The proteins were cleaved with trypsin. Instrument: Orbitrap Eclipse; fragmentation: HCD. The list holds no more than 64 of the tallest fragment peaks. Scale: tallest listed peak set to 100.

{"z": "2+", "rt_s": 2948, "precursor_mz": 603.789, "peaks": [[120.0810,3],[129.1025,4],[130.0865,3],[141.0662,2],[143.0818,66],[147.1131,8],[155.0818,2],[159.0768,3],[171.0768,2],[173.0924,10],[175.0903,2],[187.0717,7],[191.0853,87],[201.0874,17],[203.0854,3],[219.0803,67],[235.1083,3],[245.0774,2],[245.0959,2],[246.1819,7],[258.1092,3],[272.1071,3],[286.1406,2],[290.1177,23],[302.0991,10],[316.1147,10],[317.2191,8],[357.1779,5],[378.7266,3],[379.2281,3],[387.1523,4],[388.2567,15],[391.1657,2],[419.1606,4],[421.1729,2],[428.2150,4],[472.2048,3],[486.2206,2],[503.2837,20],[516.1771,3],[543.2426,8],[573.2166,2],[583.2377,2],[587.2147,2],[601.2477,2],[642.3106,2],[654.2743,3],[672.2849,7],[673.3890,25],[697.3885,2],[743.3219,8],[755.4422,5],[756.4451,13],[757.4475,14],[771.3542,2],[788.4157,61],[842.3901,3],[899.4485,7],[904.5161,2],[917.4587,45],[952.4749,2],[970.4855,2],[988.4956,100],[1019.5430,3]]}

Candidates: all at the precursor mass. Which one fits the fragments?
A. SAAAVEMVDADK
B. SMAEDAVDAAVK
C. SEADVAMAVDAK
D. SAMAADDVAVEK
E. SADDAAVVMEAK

SMAEDAVDAAVK, choice B. The matched b and y ions number 2 for A, 12 for B, 2 for C, 4 for D and 2 for E.

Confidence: confident
Ions assigned:
m/z 147.11: y1
m/z 246.18: y2
m/z 317.22: y3
m/z 388.26: y4
m/z 503.28: y5
m/z 673.39: y7
m/z 788.42: y8
m/z 917.46: y9
m/z 988.50: y10
m/z 219.08: b2
m/z 290.12: b3
m/z 419.16: b4
m/z 129.10: y1-H2O
m/z 130.09: y1-NH3
m/z 899.45: y9-H2O
m/z 970.49: y10-H2O
m/z 272.11: b3-H2O
m/z 516.18: b5-H2O
m/z 587.21: b6-H2O
m/z 191.09: a2
m/z 391.17: a4
m/z 143.08: int AA
m/z 159.08: int DA-CO
m/z 173.09: int AE-CO
m/z 175.09: int MA-CO
m/z 187.07: int DA
m/z 201.09: int AE
m/z 203.09: int MA
m/z 245.08: int ED
m/z 258.11: int DAA
m/z 286.14: int DAV
m/z 316.11: int AED
m/z 357.18: int AVDA
m/z 387.15: int AEDA